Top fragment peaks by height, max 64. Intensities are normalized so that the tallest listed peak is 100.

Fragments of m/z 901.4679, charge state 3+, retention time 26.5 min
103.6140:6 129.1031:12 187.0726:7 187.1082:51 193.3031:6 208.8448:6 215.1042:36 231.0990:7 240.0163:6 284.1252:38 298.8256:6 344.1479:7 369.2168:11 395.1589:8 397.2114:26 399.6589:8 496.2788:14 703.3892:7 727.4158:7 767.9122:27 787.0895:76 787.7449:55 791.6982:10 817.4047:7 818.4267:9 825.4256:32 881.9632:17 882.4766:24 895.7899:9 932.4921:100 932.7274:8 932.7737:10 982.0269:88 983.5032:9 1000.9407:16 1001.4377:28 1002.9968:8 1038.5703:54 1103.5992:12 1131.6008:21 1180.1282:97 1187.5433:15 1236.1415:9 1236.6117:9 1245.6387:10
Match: DVEPGEIVTIDEQGLHSRPGLTSPR 90%
Modifications: none; Chemical formula: C115H188N34O41; Calculated mass: 2701.3671 Da; Cleavages seen: 11 of 24; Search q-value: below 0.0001; Observed mass: 2701.382 Da
Peaks accounted for: 187.07 (internal GE) | 187.11 (a2) | 215.10 (b2) | 284.13 (internal EPG) | 344.15 (b3) | 369.22 (internal PGLT) | 397.21 (internal PGEI) | 496.28 (internal PGEIV) | 703.39 (y13(2+)) | 727.42 (y7) | 767.91 (y14(2+)) | 787.09 (y22(3+)) | 825.43 (y15(2+)) | 881.96 (y16(2+)) | 895.79 (precursor-NH3(3+)) | 932.49 (y17(2+)) | 982.03 (y18(2+)) | 1038.57 (y19(2+)) | 1131.60 (y21(2+)) | 1180.13 (y22(2+)) | 1236.14 (y23-NH3(2+))

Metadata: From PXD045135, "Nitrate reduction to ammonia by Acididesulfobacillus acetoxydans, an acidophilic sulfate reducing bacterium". Sample: Acididesulfobacillus acetoxydans. Conditions of this sample: strain: DSM 29876; material: cells; medium: anoxic basal medium with glycerol and yeast extract; time: mid-exponential phase; treatment: sulfate as electron acceptor (20 mM sulfate). Proteolysis: trypsin. Fragment spectra were generated by HCD and measured on Orbitrap Exploris 480.